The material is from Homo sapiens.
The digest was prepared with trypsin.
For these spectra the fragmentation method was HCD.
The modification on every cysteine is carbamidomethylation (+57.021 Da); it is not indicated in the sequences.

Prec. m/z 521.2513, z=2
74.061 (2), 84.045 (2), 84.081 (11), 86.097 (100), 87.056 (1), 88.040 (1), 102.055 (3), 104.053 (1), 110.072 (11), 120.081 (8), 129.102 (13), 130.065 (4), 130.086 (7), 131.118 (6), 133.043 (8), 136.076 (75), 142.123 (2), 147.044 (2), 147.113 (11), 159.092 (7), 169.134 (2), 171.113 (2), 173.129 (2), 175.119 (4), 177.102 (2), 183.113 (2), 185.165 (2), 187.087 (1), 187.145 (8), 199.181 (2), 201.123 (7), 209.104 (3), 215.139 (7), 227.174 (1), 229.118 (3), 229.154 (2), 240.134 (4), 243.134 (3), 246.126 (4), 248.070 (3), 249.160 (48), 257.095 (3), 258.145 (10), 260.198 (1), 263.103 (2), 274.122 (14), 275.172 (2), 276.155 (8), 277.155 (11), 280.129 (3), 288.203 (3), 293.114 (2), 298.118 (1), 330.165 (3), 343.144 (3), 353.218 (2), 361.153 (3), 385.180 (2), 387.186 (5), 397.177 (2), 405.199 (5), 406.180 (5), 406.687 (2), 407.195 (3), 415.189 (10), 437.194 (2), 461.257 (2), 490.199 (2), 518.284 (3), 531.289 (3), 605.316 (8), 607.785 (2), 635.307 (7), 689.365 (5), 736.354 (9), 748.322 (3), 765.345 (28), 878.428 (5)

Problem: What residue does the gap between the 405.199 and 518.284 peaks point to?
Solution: Spacing 113.085 -> leucine or isoleucine (L/I), residue mass 113.084.

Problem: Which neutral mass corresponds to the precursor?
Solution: 1040.488 Da [(m/z − 1.00728) × 2].

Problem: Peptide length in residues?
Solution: 8 residues in total.

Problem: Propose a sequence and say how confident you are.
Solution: YLCSIEEK (prob. 99%)

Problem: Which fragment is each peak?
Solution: imm E-18 (84.045), imm K-17 (84.081), imm L/I (86.097), imm E (102.055), y1-18 (129.102), y1-17 (130.086), imm C(cam) (133.043), imm Y (136.076), y1 (147.113), internal SI-28 (173.129), internal SI-18 (183.113), internal SI (201.123), internal IE-28 (215.139), internal IE (243.134), internal LC-28 (246.126), internal CS (248.070), a2 (249.160), y2-18 (258.145), internal LC (274.122), y2 (276.155), b2 (277.155), internal SIE (330.165), internal LCS-18 (343.144), internal LCS (361.153), y3-18 (387.186), y3 (405.199), internal CSIE (490.199), y4 (518.284), y5 (605.316), y6 (765.345), y7 (878.428)